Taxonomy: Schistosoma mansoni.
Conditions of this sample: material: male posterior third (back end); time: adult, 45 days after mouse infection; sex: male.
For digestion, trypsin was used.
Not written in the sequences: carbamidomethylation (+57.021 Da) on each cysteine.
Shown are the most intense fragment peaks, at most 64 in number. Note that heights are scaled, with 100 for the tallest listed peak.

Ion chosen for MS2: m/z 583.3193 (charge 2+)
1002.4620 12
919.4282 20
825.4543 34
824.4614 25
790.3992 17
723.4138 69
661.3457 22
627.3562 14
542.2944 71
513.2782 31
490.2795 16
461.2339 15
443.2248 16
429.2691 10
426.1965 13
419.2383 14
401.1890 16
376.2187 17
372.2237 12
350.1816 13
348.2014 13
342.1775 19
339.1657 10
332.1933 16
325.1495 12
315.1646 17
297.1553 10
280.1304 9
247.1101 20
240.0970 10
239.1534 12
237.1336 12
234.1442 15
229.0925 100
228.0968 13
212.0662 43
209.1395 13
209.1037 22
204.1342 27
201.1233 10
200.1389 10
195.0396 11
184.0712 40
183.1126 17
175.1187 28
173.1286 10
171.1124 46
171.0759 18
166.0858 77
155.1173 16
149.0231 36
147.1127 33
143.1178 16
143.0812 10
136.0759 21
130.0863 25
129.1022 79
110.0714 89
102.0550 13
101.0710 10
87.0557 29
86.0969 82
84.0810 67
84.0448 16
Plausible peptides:
- NNITPLHAASK: confident, 99%
Molecular formula: C50H84N16O16 | Error: -0.9 ppm | Intensity explained: 49% | Cleavages seen: 7 of 10 | Precursor neutral mass: 1164.624 Da | Order not fixed by the main ion series: P5-L6
Fragment assignments: 84.0810 K-NH3 immonium, 86.0969 L/I immonium, 87.0557 a(1), 110.0714 H immonium, 129.1022 y(1)-H2O, 130.0863 y(1)-NH3, 147.1127 y(1), 212.0662 b(2)-NH3, 229.0925 b(2), 234.1442 y(2), 325.1495 b(3)-NH3, 342.1775 b(3), 348.2014 int PLH, 376.2187 y(4), 419.2383 int PLHA, 426.1965 b(4)-NH3, 443.2248 b(4), 490.2795 int PLHAA, 513.2782 y(5), 723.4138 y(7), 824.4614 y(8)